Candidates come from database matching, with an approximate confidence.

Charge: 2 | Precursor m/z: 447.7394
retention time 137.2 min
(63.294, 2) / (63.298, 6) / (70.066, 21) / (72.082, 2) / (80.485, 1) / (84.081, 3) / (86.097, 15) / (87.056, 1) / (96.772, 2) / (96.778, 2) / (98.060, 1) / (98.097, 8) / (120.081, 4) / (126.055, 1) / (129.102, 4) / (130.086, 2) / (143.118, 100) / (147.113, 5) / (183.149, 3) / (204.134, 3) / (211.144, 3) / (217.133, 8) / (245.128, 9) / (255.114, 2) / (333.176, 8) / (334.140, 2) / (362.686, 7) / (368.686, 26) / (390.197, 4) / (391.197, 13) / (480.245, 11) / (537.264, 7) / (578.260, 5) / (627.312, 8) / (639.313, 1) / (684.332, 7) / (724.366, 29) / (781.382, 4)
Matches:
1. LPFFGE[+57.0215]K, probability 55%
2. [+57.0215]-LPFFGEK, probability 15%
Observed mass: 893.464 Da
Ions assigned, assuming the first:
Imm-P	70.066
Imm-K-NH3	84.081
Imm-L/I	86.097
Imm-F	120.081
y1-H2O	129.102
y1-NH3	130.086
y1	147.113
a2	183.149
b2	211.144
y2	333.176
y3	390.197
y6++	391.197
y4	537.264
y5	684.332
y6	781.382

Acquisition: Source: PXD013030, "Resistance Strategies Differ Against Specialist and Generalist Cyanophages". Proteins extracted in 2% SDC with sonication, reduced, alkylated and digested twice with trypsin, desalted on C18 tips; label-free reverse-phase nanoLC (180 min gradient) on a Q Exactive Plus, positive mode, top-10 HCD. Conditions of this sample: organism: Synechococcus; treatment: cyanophage infection. Protein cleavage by trypsin. The technique used to fragment the peptides was HCD.